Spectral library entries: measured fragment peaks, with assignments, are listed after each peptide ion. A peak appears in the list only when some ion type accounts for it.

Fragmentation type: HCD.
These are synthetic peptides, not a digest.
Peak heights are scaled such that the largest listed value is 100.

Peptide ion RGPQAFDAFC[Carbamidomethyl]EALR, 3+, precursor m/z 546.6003
120.081(99%) (Imm-F)
133.043(9%) (Imm-C(cam))
175.119(14%) (y1)
191.118(9%) (int. AF-CO)
219.113(5%) (int. AF)
220.124(7%) (b4^2)
255.643(6%) (b5^2)
263.103(14%) (int. FD)
288.203(8%) (y2)
290.080(5%) (int. C[Carbamidomethyl]E)
308.106(3%) (int. FC[Carbamidomethyl])
324.660(13%) (y5^2)
334.139(10%) (int. AFD)
359.240(23%) (y3)
361.117(5%) (int. C[Carbamidomethyl]EA)
386.690(5%) (b7^2)
398.195(10%) (y6^2)
411.246(3%) (a4)
422.209(4%) (b8^2)
439.241(32%) (b4)
470.271(4%) (y4-H2O)
482.284(17%) (a5)
488.283(44%) (y4)
493.251(5%) (b5-NH3)
510.278(69%) (b5)
629.352(6%) (a6)
631.287(4%) (y5-NH3)
648.313(100%) (y5)
657.346(12%) (b6)
772.374(64%) (b7)
795.382(43%) (y6)
843.411(48%) (b8)
866.419(23%) (y7)
962.483(6%) (a9)
981.446(26%) (y8)
990.480(12%) (b9)
1128.516(3%) (y9)
Estimated confidence: 0.99